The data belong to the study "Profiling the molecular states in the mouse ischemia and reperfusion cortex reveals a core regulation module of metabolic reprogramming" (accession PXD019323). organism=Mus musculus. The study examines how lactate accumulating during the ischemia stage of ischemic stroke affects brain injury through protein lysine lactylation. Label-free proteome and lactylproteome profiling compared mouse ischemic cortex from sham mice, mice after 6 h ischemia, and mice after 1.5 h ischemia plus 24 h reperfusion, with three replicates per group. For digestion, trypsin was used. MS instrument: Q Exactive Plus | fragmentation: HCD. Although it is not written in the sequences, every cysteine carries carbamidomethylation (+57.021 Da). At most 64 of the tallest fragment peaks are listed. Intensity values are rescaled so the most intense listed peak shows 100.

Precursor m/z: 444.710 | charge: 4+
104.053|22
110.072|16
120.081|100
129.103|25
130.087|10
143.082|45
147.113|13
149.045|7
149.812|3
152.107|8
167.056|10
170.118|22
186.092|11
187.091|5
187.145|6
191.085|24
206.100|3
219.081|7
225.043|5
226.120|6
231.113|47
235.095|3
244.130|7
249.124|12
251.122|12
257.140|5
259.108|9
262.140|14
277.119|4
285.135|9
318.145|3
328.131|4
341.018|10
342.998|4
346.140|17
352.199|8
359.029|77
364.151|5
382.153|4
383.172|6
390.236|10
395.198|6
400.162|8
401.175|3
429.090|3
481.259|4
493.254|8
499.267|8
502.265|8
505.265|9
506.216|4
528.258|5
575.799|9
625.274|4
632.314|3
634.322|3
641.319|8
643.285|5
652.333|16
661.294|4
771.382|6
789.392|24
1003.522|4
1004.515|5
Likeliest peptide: EFSMMFK(hib)HFDKDK
Reliability: very likely, 90%
PTMs: hydroxyisobutyrylation on K7 | Elemental formula: C81H118N18O23S2 | Calculated monoisotopic mass: 1774.8059 Da | Intensity explained: 56% | Bond coverage: 11 of 12 | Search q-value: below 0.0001 | Taxon: Mus musculus | Order not fixed by the main ion series: E1-F2
Matched peaks: {"imm. M": 104.05, "imm. H": 110.07, "imm. F": 120.08, "y1-H2O": 129.10, "y1-NH3": 130.09, "y1": 147.11, "internal SM-CO": 191.09, "internal SM": 219.08, "y2-H2O": 244.13, "a2": 249.12, "internal HF-CO": 257.14, "b2-H2O": 259.11, "y2": 262.14, "b2": 277.12, "internal HF": 285.14, "b3-H2O": 346.14, "internal K(hib)H": 352.20, "b3": 364.15, "y3": 390.24, "y6++": 395.20, "internal HFD": 400.16, "internal FK(hib)H": 499.27, "y7++": 502.27, "y4": 505.27, "internal HFDK": 528.26, "y8++": 575.80, "y9-H2O++": 632.31, "y5-H2O": 634.32, "y9++": 641.32, "y5": 652.33, "y6-H2O": 771.38, "y6": 789.39, "y7": 1003.52}